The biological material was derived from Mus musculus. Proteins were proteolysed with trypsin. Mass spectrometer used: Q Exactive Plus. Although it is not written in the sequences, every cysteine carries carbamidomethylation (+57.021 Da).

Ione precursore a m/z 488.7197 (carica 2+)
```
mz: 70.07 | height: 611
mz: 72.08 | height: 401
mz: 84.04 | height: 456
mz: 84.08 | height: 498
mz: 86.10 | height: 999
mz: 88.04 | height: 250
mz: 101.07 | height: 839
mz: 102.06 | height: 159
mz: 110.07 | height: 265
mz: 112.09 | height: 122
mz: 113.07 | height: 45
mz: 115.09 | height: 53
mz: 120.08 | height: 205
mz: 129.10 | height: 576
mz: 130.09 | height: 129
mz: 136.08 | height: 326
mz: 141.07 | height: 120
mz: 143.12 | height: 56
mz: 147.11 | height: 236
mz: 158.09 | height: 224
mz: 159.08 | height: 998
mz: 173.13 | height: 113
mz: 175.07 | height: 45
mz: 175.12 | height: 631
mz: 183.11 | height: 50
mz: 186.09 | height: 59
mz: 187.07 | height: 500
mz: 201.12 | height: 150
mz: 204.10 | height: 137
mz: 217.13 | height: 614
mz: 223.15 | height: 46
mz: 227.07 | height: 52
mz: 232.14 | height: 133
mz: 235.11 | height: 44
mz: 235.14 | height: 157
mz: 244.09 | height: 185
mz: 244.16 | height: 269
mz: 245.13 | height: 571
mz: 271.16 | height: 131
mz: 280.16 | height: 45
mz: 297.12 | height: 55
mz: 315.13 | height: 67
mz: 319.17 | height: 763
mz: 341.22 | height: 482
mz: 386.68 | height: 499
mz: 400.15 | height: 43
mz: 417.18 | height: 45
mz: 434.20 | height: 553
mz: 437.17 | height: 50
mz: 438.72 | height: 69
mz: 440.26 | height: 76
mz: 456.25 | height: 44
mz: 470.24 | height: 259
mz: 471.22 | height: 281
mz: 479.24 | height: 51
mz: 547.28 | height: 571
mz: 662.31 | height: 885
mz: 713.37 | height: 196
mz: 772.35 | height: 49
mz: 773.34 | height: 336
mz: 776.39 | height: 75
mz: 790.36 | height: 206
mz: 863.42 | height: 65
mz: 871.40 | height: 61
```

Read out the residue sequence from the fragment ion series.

The precursor is at m/z 488.7197, its charge is 2+, and its neutral mass is 975.425 Da.

y ladder (C-terminus first), start = water + proton (19.018):
y1 175.12: +156.10 = R
y2 232.14: +57.02 = G
y3 319.17: +87.03 = S
y4 434.20: +115.03 = D
y5 547.28: +113.08 = L/I
y6 662.31: +115.03 = D
y7 790.36: +128.05 = Q
MH+ - last y ion: 186.07 = possibly W, or A + D, or E + G (order not shown)

b-ion ladder, read starting at the N-terminus, from a single proton (1.007):
b ion 187.07: +186.06 = possibly W, or A + D, or E + G (order not shown)
b ion 315.13: +128.06 = Q

Together the steps give {186.06}QDLDSGR, with each open stretch written as its mass. L = Leu or Ile.

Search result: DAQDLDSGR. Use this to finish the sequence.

186.06 = DA (calculated 186.064)
Whole peptide: calculated 975.426 Da, measured 975.425.

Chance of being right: 99%
Interpreted peaks: immonium Q-17 84.04, immonium L/I 86.10, a1 88.04, immonium Q 101.07, immonium R-17 112.09, y1-17 158.09, a2 159.08, y1 175.12, b2 187.07, y2 232.14, int. QD 244.09, b3-18 297.12, b3 315.13, y3 319.17, y7-18(2+) 386.68, y4-17 417.18, y4 434.20, y5 547.28, y6 662.31, y7-18 772.35, y7-17 773.34, y7 790.36